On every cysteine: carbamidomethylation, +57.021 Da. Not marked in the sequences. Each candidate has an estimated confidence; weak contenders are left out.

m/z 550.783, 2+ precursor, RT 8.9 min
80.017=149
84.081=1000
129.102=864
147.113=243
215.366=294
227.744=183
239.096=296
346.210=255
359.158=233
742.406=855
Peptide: KDDPAEVAQK, highly likely, 90%
Modifications: none
Formula: C46H77N13O18
Calculated mass: 1099.5510 Da
Intensity explained: 79%
Backbone bonds with an ion: 3 of 9
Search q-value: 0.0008
Residues whose order the peaks leave open: K1-D3, P4-V7, A8-Q9
Ions assigned:
ion	m/z
y1	147.11
y3	346.21
y7	742.41
b3	359.16
y1-H2O	129.10
K-NH3 immonium	84.08

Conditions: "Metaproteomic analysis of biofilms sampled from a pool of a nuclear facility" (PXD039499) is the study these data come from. Recorded for this sample: organism: biofilm bacterial community (Sphingomonas, Caulobacter, Acidovorax); material: biofilm scraped from pool wall; setting: storage pool for radioactive materials in a nuclear facility. The digesting enzyme was trypsin. MS used: Q Exactive HF.